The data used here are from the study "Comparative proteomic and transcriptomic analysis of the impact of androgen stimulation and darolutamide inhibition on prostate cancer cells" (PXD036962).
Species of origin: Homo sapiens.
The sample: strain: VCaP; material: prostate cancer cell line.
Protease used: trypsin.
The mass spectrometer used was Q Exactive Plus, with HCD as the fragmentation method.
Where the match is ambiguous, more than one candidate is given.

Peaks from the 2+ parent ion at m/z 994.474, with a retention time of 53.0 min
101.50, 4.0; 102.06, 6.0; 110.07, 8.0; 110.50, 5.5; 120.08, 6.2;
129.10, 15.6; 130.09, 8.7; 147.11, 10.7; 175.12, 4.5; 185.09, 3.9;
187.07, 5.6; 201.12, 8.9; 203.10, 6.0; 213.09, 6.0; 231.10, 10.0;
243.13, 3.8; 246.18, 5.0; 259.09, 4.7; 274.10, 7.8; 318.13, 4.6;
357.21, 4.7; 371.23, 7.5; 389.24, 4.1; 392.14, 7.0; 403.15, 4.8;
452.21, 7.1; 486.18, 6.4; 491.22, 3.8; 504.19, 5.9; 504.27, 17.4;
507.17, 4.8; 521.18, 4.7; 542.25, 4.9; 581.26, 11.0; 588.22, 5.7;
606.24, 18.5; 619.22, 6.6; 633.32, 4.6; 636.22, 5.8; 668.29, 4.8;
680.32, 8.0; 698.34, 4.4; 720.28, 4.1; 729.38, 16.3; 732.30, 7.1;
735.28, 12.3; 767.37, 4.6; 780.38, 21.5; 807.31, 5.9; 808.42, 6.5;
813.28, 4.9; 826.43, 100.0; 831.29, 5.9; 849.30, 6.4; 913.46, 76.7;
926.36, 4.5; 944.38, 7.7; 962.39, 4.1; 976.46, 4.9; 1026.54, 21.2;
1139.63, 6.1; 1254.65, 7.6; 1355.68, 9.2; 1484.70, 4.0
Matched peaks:
imm E 102.06
y1-H2O 129.10
y1-NH3 130.09
y1 147.11
internal SP 185.09
internal GE 187.07
internal IS 201.12
a2 203.10
b2-H2O 213.09
b2 231.10
y2 246.18
internal EE 259.09
internal ESG 274.10
b3 318.13
y3-H2O 357.21
internal ESGE 403.15
internal PPQE 452.21
b5-H2O 486.18
b5 504.19
y4 504.27
internal PPQEE 581.26
internal PPQEEV 680.32
y6 729.38
y7-H2O 808.42
y7 826.43
b8-H2O 831.29
b8 849.30
y8 913.46
b9-H2O 944.38
b9 962.39
y9 1026.54
y10 1139.63
y11 1254.65
y12 1355.68
b14 1484.70
Leading candidate: TESGEETDLISPPQEEVK
Match probability: 0.99
Modifications: none
Formula: C83H134N20O36
Theoretical neutral mass: 1986.9270 Da
Explained intensity: 70%
Bonds covered: 13 of 17
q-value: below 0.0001
Taxon: Homo sapiens
Measured neutral mass: 1986.933 Da